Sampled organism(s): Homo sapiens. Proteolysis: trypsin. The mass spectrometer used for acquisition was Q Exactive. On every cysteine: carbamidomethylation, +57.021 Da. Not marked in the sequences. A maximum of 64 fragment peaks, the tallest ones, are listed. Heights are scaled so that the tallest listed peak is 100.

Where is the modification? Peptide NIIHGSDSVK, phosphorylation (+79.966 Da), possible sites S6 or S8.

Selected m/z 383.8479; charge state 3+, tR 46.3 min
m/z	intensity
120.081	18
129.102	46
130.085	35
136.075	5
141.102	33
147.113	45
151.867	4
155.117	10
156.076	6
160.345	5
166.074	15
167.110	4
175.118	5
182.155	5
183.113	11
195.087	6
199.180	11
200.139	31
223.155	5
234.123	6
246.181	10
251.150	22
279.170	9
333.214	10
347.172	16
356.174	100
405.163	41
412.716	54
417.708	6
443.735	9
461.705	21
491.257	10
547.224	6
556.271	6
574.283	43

So it is S6: NIIHGS[Phospho]DSVK. S6 accounts for y3²⁺ at 167.110 and y3 at 333.214, which S8 cannot do.

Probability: 0.95
Assignments: 356.174 = y7-H3PO4²⁺, 412.716 = y8-H3PO4²⁺, 129.102 = y1-H2O, 147.113 = y1, 574.283 = y6-H3PO4, 405.163 = y7²⁺, 130.085 = y1-NH3, 200.139 = a2, 251.150 = IH internal, 461.705 = y8²⁺, 333.214 = y3, 246.181 = y2, 195.087 = HG internal, 223.155 = IH-CO internal, 167.110 = y3²⁺